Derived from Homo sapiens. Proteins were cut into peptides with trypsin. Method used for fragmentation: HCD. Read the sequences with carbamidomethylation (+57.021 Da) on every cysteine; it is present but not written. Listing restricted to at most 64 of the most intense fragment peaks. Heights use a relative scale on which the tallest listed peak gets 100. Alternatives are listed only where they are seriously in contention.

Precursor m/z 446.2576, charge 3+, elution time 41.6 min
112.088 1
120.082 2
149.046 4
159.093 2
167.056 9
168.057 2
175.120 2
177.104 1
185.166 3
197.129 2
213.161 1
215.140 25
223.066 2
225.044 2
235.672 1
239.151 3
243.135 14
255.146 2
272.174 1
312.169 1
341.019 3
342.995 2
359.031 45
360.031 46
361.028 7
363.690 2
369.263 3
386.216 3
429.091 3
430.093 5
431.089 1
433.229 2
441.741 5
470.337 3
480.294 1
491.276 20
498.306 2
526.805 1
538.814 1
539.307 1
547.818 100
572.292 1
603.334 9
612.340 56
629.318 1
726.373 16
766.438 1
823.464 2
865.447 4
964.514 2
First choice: LELVRPGWGGPR
How sure: very strong, 99%
PTMs: none; Monoisotopic mass: 1335.7412 Da; Explained intensity: 65%; Measured neutral mass: 1335.751 Da; Residues the ladder does not order: none
Peaks accounted for:
m/z 175.12: y1
m/z 272.17: y2
m/z 386.22: y4
m/z 572.29: y5
m/z 629.32: y6
m/z 726.37: y7
m/z 363.69: y7++
m/z 441.74: y8++
m/z 491.28: y9++
m/z 547.82: y10++
m/z 612.34: y11++
m/z 243.14: b2
m/z 255.15: y2-NH3
m/z 312.17: y3-NH3
m/z 865.45: y8-NH3
m/z 433.23: y8-NH3++
m/z 964.51: y9-NH3
m/z 539.31: y10-NH3++
m/z 603.33: y11-H2O++
m/z 215.14: a2
m/z 185.17: int(LV-CO)
m/z 213.16: int(LV)
m/z 369.26: int(LVR)
m/z 498.31: int(ELVR)
m/z 112.09: imm(R-NH3)
m/z 159.09: imm(W)